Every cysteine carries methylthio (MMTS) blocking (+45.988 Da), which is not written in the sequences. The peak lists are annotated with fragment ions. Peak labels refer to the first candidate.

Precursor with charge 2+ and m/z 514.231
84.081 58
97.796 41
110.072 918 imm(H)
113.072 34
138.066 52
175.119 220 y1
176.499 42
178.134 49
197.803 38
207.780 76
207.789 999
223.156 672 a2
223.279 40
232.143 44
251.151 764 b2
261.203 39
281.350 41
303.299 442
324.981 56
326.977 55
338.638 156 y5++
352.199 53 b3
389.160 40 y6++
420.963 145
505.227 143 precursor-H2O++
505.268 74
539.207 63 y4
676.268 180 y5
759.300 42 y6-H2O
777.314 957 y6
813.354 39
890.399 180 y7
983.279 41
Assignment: HLTHCQSR
Confidence in the match: 0.99
Competing matches: none close
PTMs: only the fixed ones; Elemental formula: C40H66N16O12S2; Explained intensity: 65%; Backbone bonds with an ion: 5 of 7; Source protein: Chromosome alignment-maintaining phosphoprotein 1 (Champ1, Q8K327); Position in protein: 773-780; Protein's organism: Mus musculus; Neutral mass: 1026.447 Da; Residues the ladder does not order: C5-S7

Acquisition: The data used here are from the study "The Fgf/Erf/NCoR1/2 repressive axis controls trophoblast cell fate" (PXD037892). Source organism: Mus musculus. Sample details: strain: TSGFP trophoblast stem cell line; material: trophoblast stem cells; genotype: Tbl1x-3xFlag overexpression; treatment: PD0325901; dose: 3 µM; extract: anti-FLAG co-immunoprecipitation of nuclear extract, on-bead digest; method: Q Exactive HF. Proteolytic enzyme: trypsin. Fragmentation mode: HCD.